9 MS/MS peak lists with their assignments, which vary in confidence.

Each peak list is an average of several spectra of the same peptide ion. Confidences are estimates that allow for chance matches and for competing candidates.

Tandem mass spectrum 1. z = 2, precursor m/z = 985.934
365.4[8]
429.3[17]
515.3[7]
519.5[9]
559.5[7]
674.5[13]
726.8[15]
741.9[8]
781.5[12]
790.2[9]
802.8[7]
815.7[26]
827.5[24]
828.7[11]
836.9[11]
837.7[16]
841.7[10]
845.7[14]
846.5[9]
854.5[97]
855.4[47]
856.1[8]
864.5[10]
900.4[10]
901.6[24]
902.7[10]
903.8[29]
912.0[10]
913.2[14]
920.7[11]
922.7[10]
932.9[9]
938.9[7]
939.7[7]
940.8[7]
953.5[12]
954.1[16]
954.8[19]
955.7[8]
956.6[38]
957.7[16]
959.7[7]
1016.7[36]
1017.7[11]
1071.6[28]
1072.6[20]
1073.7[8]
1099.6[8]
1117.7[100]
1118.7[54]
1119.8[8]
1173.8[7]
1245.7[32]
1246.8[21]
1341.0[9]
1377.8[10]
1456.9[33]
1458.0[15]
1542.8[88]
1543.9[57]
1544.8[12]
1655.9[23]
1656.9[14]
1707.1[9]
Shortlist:
1. TTILPAEDEM(ox)PEIM(ox)DSF | 0.90
PTMs: oxidation on M10 and oxidation on M14 | Theoretical neutral mass: 1969.8537 Da | Order taken from the database: T1-I3, P5-E7, E9-M10, P11-I13, M14-F17
Matched peaks: b4 = 429.3, y4 = 515.3, b7 = 726.8, b8 = 841.7, y7 = 854.5, y7 M+1 = 855.4, b10-H2O = 1099.6, b10 = 1117.7, b10 M+1 = 1118.7, y10 = 1245.7, y10 M+1 = 1246.8, b13 = 1456.9, b13 M+1 = 1458.0, y13 = 1542.8, y13 M+1 = 1543.9, y14 = 1655.9, y14 M+1 = 1656.9

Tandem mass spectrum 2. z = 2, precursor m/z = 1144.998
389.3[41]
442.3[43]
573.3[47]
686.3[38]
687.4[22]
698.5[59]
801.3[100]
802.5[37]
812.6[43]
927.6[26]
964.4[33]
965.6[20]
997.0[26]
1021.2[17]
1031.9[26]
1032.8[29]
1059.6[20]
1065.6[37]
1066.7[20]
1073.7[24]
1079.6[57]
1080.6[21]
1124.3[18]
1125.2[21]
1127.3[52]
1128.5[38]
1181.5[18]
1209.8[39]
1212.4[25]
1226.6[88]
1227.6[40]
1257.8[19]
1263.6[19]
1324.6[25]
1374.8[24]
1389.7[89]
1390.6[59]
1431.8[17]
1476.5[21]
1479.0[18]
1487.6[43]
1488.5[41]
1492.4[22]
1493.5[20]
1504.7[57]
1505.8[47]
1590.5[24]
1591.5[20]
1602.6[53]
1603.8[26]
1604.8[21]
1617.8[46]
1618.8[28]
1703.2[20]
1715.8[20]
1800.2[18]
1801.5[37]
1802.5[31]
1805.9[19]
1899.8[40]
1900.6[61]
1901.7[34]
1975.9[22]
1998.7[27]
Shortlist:
1. (me2)-AVDAGMLDYDS(ph)DDN(deam)PIVVDK(me2) | 0.99
PTMs: dimethylation on the N-terminus, phosphorylation on S11, deamidation on N14 and dimethylation on K20 | Theoretical neutral mass: 2287.9807 Da | Order taken from the database: A1-D3, A4-G5, S11-D13, P15-I16, V18-K20
Matched peaks: y3 = 389.3, b5 = 442.3, b6 = 573.3, b7 = 686.3, b7 M+1 = 687.4, y6 = 698.5, b8 = 801.3, b8 M+1 = 802.5, b9 = 964.4, y18-H3PO4^2+ = 997.0, b10 = 1079.6, b10 M+1 = 1080.6, b12-H3PO4 = 1263.6, b13 = 1476.5, y12 = 1488.5, b15-H3PO4 = 1590.5, b16 = 1801.5, b16 M+1 = 1802.5, b17 = 1900.6, b17 M+1 = 1901.7, y17 = 1975.9

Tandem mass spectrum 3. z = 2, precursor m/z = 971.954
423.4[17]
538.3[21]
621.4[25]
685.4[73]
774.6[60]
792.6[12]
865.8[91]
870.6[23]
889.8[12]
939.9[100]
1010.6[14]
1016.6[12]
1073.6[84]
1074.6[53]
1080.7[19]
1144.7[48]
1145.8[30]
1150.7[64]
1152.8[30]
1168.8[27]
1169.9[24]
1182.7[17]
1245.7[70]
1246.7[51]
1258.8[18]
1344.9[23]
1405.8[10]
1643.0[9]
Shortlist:
1. VNSPGGSVTAGM(ox)AIFDTM(ox)R | 0.99
PTMs: oxidation on M12 and oxidation on M18 | Theoretical neutral mass: 1941.8924 Da | Order taken from the database: V1-N2, P4-S7, M12-I14, T17-R19
Matched peaks: y3 = 423.4, y4 = 538.3, y5 = 685.4, y17^2+ = 865.8, b10 = 870.6, y8 = 1016.6, y9 = 1073.6, y10 = 1144.7, y11 = 1245.7, y11 M+1 = 1246.7, b14 = 1258.8, y12 = 1344.9, b15 = 1405.8, y16 = 1643.0

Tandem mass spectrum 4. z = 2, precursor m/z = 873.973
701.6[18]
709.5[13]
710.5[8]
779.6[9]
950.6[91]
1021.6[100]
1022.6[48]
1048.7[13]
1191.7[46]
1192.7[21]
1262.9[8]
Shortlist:
1. VITNGAGLASYPIDTVR | 0.90
PTMs: none | Theoretical neutral mass: 1745.9312 Da | Order taken from the database: V1-G5, G7-L8, S10-R17
Matched peaks: b8-NH3 = 709.5, b9-H2O = 779.6, y8 = 950.6, y9 = 1021.6, y9 M+1 = 1022.6, y11 = 1191.7, y11 M+1 = 1192.7, y12 = 1262.9

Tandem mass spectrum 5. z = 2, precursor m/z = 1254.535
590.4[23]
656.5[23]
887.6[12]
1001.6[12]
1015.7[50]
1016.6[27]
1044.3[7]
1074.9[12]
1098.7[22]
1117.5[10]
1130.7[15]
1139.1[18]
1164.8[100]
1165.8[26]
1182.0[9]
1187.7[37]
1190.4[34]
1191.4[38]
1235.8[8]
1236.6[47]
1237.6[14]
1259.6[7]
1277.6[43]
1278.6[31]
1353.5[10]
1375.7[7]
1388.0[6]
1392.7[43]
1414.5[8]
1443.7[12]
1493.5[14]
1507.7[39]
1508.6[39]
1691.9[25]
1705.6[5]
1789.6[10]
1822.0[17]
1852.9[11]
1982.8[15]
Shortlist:
1. (me2)-SFVVEES(ph)DDDM(ox)DETEEVK(me2)PK(me2) | 0.85
2. (me2)-S(ph)FVVEESDDDM(ox)DETEEVK(me2)PK(me2) | 0.10
PTMs: dimethylation on the N-terminus, phosphorylation on S7, oxidation on M11, dimethylation on K18 and dimethylation on K20 | Theoretical neutral mass: 2507.0550 Da | Order taken from the database: S1-E5, S7-D8, E13-E15, E16-K20
Matched peaks, assuming the first: b5 = 590.4, y5 = 656.5, b8 = 1001.6, y8 = 1015.7, y8 M+1 = 1016.6, y9 = 1130.7, y10-H2O = 1259.6, y10 = 1277.6, y10 M+1 = 1278.6, y11-NH3 = 1375.7, y11 = 1392.7, b12 = 1493.5, y12 = 1507.7, y12 M+1 = 1508.6, y14-H3PO4 = 1691.9, b14-H2O = 1705.6, y14 = 1789.6, b15 = 1852.9, b17-H3PO4 = 1982.8

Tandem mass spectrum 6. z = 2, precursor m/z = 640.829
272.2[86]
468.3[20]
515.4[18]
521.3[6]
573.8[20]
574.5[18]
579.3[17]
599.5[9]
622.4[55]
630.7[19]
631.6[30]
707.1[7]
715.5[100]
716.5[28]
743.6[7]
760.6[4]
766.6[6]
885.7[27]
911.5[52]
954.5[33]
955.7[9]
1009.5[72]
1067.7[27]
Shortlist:
1. (me2)-SLS(ph)GISLNEPK(me2) | 0.80
2. (me2)-S(ph)LSGISLNEPK(me2) | 0.15
Matched peaks, assuming the first: y2 = 272.2, b5-H3PO4 = 468.3, y4 = 515.4, y10-H2O^2+ = 574.5, precursor-H2O^2+ = 631.6, y6 = 715.5, y6 M+1 = 716.5, b7 = 766.6, y8 = 885.7, b9-H3PO4 = 911.5, y9-H3PO4 = 954.5, b9 = 1009.5, y10-H3PO4 = 1067.7

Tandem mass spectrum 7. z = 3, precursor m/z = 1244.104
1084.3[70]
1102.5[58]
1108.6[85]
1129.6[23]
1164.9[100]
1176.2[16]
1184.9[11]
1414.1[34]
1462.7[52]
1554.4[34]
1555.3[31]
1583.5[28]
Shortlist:
1. (ac)-DAPAES(ph)DAEEEAEDDDNEGDDSDNES(ph)K(me2)SEETK(me2) | 0.10
2. (ac)-DAPAES(ph)DAEEEAEDDDNEGDDSDNESK(me2)S(ph)EETK(me2) | 0.10
3. (ac)-DAPAES(ph)DAEEEAEDDDNEGDDS(ph)DNESK(me2)SEETK(me2) | 0.10
4. (ac)-DAPAES(ph)DAEEEAEDDDNEGDDSDNESK(me2)SEET(ph)K(me2) | 0.05
Matched peaks, assuming the first: y27-H3PO4^2+ = 1554.4

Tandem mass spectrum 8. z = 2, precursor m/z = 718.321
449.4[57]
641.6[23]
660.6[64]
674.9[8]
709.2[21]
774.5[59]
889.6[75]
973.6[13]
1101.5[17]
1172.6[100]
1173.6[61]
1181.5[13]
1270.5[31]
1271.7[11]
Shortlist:
1. (me2)-HAET(ph)DDELLEK(me2) | 0.90
PTMs: dimethylation on the N-terminus, phosphorylation on T4 and dimethylation on K11 | Theoretical neutral mass: 1434.6280 Da | Order taken from the database: A2-T4, D6-K11
Matched peaks: b4-H3PO4 = 449.4, y5-H2O = 641.6, precursor-H2O^2+ = 709.2, y6 = 774.5, y7 = 889.6, y9-H3PO4 = 1101.5, y10-H3PO4 = 1172.6, y10-H3PO4 M+1 = 1173.6, y9-H2O = 1181.5, y10 = 1270.5, y10 M+1 = 1271.7

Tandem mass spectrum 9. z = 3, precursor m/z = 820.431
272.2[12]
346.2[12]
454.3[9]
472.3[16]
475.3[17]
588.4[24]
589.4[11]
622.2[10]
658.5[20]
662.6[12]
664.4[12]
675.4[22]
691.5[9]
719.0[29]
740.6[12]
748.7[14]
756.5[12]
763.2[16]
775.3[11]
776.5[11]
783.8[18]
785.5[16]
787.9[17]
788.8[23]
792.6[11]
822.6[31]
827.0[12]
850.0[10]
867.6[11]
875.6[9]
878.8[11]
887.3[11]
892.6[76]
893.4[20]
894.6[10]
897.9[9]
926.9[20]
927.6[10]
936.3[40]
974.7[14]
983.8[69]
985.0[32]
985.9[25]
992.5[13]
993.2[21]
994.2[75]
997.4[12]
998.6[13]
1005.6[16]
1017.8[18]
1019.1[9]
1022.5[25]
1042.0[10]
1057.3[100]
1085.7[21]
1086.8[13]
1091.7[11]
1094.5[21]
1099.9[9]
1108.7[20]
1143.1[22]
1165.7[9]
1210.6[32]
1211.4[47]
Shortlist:
1. LSGTLPANIGALSQ(deam)LEAFSLEGNR | 0.85
PTMs: deamidation on Q14 | Theoretical neutral mass: 2458.2704 Da | Order taken from the database: L1-L5, P6-I9, G10-L12, S13-L15, E16-A17, G22-N23
Matched peaks: y2-NH3 = 272.2, y3 = 346.2, b5-H2O = 454.3, b5 = 472.3, y4 = 475.3, y5 = 588.4, y5 M+1 = 589.4, y6 = 675.4, y7 = 822.6, b9 = 867.6, b19-H2O^2+ = 927.6, b19^2+ = 936.3, b20^2+ = 993.2, y19^2+ = 994.2, y9 = 1022.5, b21^2+ = 1057.3, b12 = 1108.7, b23^2+ = 1143.1

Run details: This one is from Arabidopsis thaliana. Ions fragmented via CID. Expect fragment mass errors of up to 0.5 m/z.